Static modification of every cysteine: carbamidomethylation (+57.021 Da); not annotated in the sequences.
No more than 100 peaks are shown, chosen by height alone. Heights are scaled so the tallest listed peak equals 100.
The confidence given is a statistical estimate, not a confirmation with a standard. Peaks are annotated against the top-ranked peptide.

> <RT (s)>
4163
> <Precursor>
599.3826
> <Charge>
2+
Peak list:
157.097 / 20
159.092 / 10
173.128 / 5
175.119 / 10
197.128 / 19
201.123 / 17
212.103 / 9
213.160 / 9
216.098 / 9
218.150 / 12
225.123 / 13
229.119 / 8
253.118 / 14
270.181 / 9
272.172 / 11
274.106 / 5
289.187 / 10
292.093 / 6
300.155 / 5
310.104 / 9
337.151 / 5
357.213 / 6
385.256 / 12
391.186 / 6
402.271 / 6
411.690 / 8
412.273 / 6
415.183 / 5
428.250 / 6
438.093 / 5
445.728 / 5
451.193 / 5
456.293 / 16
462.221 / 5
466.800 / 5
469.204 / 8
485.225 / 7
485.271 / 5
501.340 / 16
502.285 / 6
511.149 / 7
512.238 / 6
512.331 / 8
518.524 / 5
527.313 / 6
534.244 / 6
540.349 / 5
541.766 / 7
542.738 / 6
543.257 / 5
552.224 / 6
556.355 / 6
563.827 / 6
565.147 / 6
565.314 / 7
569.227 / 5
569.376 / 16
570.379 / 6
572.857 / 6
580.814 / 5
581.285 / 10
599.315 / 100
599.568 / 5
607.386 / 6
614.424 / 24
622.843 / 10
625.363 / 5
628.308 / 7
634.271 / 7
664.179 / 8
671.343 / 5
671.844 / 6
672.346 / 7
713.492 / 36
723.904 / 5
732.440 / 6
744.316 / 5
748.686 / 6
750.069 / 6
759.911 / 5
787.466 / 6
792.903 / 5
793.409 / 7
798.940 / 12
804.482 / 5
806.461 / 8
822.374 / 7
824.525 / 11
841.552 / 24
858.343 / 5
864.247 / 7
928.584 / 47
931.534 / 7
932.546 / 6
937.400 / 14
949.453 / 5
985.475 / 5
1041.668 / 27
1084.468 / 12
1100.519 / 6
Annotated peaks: y2 +AK at 218.150, y3 +A at 289.187, y4 +L at 402.271, y5 +V at 501.340, y6 +L at 614.424, y7 +V at 713.492, y8 +Q at 841.552, y9 +S at 928.584, y10 +L at 1041.668, b2 +GV at 157.097, b3 +L at 270.181, b4 +S at 357.213, b5 +Q at 485.271, y2-NH3 at 201.123, y8-NH3 at 824.525, y10-H2O++ at 512.331, internal-VLSQ at 428.250
Best match: GVLSQVLVLAAK (near certain)
Modifications: none
Bonds covered: 9 of 11
Protein: methionine--tRNA ligase (TGME49_289300, S8G878)
Neutral mass: 1196.751 Da
Order not shown by the fragments: G1-V2, A11-K12

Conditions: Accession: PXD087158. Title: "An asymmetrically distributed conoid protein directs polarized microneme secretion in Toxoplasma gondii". The sample was sourced from Toxoplasma gondii ME49. Sample details: extract: streptavidin enrichment of biotinylated proteins, in-gel tryptic digest. Proteins were proteolysed with trypsin.